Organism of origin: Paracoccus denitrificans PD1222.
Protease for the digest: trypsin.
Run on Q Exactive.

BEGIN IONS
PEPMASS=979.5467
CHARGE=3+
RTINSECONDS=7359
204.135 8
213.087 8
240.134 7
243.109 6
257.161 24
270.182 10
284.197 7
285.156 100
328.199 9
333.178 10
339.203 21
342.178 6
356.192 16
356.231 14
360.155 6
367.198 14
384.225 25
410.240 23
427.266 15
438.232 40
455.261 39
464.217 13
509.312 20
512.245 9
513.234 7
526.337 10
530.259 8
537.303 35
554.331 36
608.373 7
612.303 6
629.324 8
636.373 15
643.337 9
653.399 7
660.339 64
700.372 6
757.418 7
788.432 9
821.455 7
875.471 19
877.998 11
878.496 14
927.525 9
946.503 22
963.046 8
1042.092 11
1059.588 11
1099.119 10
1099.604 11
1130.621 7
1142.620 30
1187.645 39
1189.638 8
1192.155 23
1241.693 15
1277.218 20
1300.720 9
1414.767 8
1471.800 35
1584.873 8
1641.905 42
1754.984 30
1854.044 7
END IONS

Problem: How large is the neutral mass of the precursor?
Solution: Neutral mass = 3 × (m/z − 1.00728) = 2935.618 Da.

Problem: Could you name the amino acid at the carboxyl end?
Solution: K, that is, lysine.

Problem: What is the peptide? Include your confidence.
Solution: GNLVAVVSNGTAVLGLGNIGALASKPVMEGK 0.98

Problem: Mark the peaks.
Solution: 204.135 -> y2, 333.178 -> y3, 464.217 -> y4, 660.339 -> y6, 788.432 -> y7, 875.471 -> y8, 438.232 -> y8++, 946.503 -> y9, 1059.588 -> y10, 1130.621 -> y11, 1187.645 -> y12, 1300.720 -> y13, 1414.767 -> y14, 1471.800 -> y15, 1584.873 -> y16, 1641.905 -> y17, 821.455 -> y17++, 1754.984 -> y18, 877.998 -> y18++, 1854.044 -> y19, 927.525 -> y19++, 963.046 -> y20++, 1042.092 -> y22++, 1099.119 -> y23++, 1142.620 -> y24++, 1192.155 -> y25++, 1241.693 -> y26++, 1277.218 -> y27++, 285.156 -> b3, 384.225 -> b4, 455.261 -> b5, 554.331 -> b6, 653.399 -> b7, 367.198 -> b4-NH3, 537.303 -> b6-NH3, 636.373 -> b7-NH3, 257.161 -> a3, 356.231 -> a4, 427.266 -> a5, 526.337 -> a6, 270.182 -> internal-VAV, 284.197 -> internal-LVA, 342.178 -> internal-GLGN, 356.192 -> internal-NIGA, 360.155 -> internal-SNGT, 878.496 -> y18++ 13C

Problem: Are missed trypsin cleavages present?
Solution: Missed cleavages: none.

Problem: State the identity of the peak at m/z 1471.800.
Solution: Assignment for m/z 1471.800: y15, i.e. the last 15 residues (GNIGALASKPVMEGK), charge 1+.

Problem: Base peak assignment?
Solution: The signal at m/z 285.156 is annotated b3: the first 3 residues (GNL), charge 1+.

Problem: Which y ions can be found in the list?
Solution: y2, y3, y4, y6, y7, y8, y9, y10, y11, y12, y13, y14, y15, y16, y17, y18, y19, y20, y22, y23, y24, y25, y26 and y27.